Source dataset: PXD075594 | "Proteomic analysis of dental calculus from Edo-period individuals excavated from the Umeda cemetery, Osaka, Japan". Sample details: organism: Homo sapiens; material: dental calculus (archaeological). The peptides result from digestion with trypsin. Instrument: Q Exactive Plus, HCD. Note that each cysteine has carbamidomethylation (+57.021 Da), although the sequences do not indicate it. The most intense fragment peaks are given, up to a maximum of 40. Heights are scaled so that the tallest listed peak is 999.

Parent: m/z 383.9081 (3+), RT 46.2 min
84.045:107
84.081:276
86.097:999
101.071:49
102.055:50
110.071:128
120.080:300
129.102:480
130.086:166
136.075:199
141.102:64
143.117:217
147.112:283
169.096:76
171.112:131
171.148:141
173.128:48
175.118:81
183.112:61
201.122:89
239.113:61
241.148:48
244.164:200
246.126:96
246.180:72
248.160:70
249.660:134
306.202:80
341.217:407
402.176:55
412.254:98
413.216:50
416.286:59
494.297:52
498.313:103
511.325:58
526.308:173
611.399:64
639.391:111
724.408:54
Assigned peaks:
  84.045 imm Q-NH3
  84.081 imm K-NH3
  86.097 imm L/I
  101.071 imm Q
  129.102 y1-H2O
  130.086 y1-NH3
  141.102 internal-AP-CO
  147.112 y1
  169.096 internal-AP
  171.112 y3(2+)
  244.164 y2
  341.217 y3
  412.254 y4
  494.297 y5-NH3
  498.313 a5
  511.325 y5
  526.308 b5
  611.399 a6
  639.391 b6
Rank 1: GQRALLVAPPK
Posterior probability: 0.99
Formula: C52H92N16O13
Explained intensity: 65%
Backbone bonds with an ion: 6 of 10
Observed mass: 1148.702 Da